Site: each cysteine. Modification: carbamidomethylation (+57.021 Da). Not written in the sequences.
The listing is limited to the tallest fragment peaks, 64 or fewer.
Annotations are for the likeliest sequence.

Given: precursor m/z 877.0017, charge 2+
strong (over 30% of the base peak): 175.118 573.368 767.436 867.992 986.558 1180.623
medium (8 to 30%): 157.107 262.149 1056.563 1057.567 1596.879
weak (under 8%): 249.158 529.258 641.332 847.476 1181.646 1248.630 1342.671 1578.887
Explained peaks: 867.992: prec-H2O++, 573.368: y5, 986.558: y10, 767.436: b7, 1180.623: b12, 175.118: y1, 1596.879: y16, 157.107: y1-H2O, 1578.887: b16
Candidates:
  RPVVVTDALGGDTIAIR - very likely
Modified residues: none
Calculated monoisotopic mass: 1751.9894 Da
Mass error: -0.3 ppm
Backbone bonds with an ion: 4 of 16
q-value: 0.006
Precursor neutral mass: 1751.989 Da

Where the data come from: Calculus decalcified in EDTA; proteins digested with trypsin by filter-aided sample preparation or SP3; C18 StageTip cleanup; nanoLC-MS/MS on a C18 HSS T3 column, data-dependent HCD on a Q Exactive HF or a Q Exactive. The proteins had been digested by trypsin. Instrument used: Q Exactive HF.